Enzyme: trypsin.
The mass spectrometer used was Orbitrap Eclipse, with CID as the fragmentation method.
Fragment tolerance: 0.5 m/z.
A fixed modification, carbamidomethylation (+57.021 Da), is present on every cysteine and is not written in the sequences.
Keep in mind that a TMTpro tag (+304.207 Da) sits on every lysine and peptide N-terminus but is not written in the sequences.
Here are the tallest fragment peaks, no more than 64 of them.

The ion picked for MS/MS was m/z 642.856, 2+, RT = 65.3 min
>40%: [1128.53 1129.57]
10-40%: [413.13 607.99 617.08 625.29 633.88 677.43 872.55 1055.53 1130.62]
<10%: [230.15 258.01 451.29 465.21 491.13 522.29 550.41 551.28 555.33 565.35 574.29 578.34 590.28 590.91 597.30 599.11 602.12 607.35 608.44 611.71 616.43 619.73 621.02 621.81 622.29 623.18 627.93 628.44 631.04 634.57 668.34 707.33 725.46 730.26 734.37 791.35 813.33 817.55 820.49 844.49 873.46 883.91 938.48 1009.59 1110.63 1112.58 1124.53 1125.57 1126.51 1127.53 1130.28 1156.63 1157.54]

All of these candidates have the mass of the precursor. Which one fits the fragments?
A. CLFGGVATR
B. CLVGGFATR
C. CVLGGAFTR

It's B: CLVGGFATR.

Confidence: 0.99
Peak annotations: y5 at 551.28, y6 at 608.44, y7 at 707.33, y8 at 820.49, b1 at 465.21, b2 at 578.34, b3 at 677.43, b4 at 734.37, b6 at 938.48, b7 at 1009.59, b8 at 1110.63, y6-H2O at 590.28, a2 at 550.41, p-H2O++ at 633.88